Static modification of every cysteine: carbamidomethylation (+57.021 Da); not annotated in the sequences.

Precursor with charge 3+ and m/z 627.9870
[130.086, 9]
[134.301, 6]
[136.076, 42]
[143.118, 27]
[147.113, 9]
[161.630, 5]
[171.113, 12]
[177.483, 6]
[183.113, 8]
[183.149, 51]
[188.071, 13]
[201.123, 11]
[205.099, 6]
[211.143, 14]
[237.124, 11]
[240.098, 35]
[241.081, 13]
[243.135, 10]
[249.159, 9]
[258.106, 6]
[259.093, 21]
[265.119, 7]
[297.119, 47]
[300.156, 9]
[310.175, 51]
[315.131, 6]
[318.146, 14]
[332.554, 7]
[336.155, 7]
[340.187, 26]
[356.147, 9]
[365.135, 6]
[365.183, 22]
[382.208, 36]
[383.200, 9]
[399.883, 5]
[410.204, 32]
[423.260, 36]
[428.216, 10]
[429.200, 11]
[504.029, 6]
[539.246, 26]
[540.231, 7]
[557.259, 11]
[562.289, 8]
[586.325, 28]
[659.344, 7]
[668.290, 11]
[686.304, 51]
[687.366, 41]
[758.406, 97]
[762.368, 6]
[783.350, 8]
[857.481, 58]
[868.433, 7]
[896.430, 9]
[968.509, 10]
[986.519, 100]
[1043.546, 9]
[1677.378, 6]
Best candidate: EQGLEEPIEVATYLYK (99%)
Mods: none | Chemical formula: C86H132N18O29 | Monoisotopic mass: 1880.9408 Da | From protein: Pyruvate decarboxylase (BJF96_g10023, A0A2J8D0J1) | Protein positions: 6-21 | Taxon: Verticillium dahliae | Residues the ladder does not order: E1-Q2
Annotation: y1-NH3 at 130.086, immonium Y at 136.076, int(GL-CO) at 143.118, y1 at 147.113, int(GL) at 171.113, int(PI-CO) at 183.149, int(PI) at 211.143, int(TY-CO) at 237.124, b2-H2O at 240.098, b2-NH3 at 241.081, int(LE) at 243.135, b2 at 258.106, int(EE) at 259.093, int(TY) at 265.119, b3-H2O at 297.119, int(GLE) at 300.156, y2 at 310.175, b3 at 315.131, int(ATY-H2O) at 318.146, int(ATY) at 336.155, int(EPI) at 340.187, int(EEP) at 356.147, b4-H2O at 410.204, y3 at 423.260, b4 at 428.216, int(GLEE) at 429.200, b5-H2O at 539.246, b5-NH3 at 540.231, b5 at 557.259, y4 at 586.325, b6-H2O at 668.290, b6 at 686.304, y5 at 687.366, y6 at 758.406, b7 at 783.350, y7 at 857.481, y15-NH3++ at 868.433, b8 at 896.430, y8-H2O at 968.509, y8 at 986.519

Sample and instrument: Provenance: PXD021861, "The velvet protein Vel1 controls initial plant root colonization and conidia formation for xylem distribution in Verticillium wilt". organism=Verticillium dahliae JR2. Recorded for this sample: strain: JR2; material: mycelium; medium: potato dextrose medium; time: 72 h growth; extract: GFP-Trap affinity pull-down. Digestion was done with trypsin. Recorded on Q Exactive HF. Where isotope peaks gave a fragment's charge, it was converted to its singly charged m/z.